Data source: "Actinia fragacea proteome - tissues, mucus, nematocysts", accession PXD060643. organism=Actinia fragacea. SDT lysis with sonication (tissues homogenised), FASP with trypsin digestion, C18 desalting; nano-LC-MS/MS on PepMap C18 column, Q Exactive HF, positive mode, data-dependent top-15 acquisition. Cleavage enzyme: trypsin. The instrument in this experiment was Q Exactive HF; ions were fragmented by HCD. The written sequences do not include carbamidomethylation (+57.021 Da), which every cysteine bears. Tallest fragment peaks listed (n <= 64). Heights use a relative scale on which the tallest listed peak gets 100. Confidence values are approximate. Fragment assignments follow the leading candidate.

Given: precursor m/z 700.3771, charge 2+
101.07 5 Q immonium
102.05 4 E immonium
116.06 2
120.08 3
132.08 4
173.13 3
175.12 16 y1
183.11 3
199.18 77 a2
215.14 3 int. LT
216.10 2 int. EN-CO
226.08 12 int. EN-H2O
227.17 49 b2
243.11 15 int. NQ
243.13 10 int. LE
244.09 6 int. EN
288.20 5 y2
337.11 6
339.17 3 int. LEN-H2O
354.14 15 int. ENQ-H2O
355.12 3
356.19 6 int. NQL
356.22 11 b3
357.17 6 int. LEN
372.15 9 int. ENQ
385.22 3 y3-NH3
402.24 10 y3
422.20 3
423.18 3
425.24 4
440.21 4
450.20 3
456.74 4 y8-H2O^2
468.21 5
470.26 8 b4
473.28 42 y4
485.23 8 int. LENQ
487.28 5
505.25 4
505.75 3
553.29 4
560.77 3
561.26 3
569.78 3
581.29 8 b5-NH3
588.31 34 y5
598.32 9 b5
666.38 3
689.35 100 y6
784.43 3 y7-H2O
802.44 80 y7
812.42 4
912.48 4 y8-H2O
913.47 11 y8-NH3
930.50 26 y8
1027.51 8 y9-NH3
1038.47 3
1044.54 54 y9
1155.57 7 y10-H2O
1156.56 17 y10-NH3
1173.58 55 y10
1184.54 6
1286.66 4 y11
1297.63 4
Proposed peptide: LLENQLTDANIR
Chance of being right: 0.99
Competing matches: nothing close
Mods: none
Chemical formula: C59H102N18O21
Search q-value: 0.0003
Measured neutral mass: 1398.740 Da
Residues the ladder does not order: none